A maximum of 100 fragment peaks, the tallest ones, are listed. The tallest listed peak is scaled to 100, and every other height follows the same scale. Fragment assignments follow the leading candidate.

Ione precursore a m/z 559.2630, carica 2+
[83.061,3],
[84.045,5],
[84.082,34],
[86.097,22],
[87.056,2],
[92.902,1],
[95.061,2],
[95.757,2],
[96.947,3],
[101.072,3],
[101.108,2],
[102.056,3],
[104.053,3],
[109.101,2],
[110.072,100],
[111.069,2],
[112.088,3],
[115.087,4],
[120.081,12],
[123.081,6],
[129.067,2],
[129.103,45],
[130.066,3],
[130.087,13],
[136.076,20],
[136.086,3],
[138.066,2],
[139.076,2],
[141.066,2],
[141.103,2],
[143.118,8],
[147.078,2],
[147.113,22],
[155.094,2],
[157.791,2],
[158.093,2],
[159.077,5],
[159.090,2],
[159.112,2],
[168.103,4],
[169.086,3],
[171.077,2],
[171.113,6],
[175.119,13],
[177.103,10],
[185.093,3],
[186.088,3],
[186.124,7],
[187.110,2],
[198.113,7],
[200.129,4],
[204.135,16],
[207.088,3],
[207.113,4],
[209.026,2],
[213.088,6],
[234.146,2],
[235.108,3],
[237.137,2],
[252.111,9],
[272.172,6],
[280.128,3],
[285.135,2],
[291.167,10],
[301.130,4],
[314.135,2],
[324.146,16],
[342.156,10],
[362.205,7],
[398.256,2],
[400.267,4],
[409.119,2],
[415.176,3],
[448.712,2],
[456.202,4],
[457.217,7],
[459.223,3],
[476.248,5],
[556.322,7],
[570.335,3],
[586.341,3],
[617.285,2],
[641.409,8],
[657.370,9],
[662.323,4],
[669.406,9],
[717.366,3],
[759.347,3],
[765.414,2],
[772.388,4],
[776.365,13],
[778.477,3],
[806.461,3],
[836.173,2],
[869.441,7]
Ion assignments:
84.082: imm K-NH3
87.056: imm N
101.108: imm K
110.072: imm H
120.081: imm F
129.103: y(1)-H2O
130.087: y(1)-NH3
141.066: internal-AS-H2O
147.113: y(1)
158.093: internal-NA-CO
159.077: internal-AS
159.090: imm W
177.103: a(2)
186.088: internal-NA
186.124: y(2)-H2O
187.110: y(2)-NH3
204.135: y(2)
252.111: internal-HN
285.135: internal-FH
291.167: y(3)
301.130: internal-NW
324.146: b(3)-H2O
342.156: b(3)
362.205: y(4)
415.176: internal-NWN
456.202: b(4)
457.217: y(8)²⁺
459.223: y(5)-NH3
476.248: y(5)
662.323: y(6)
759.347: y(7)-NH3
776.365: y(7)
Leading candidate: GFHNWNASGK (secure, 99%)
PTMs: none | Chemical formula: C50H68N16O14 | Calculated monoisotopic mass: 1116.5101 Da | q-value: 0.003 | Species: Nitrospira moscoviensis | Observed mass: 1116.511 Da | Residues the ladder does not order: G1-F2

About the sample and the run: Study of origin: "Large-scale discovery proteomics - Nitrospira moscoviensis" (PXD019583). Taxonomy: Nitrospira moscoviensis. Proteolysis was carried out with trypsin. Instrument = Q Exactive.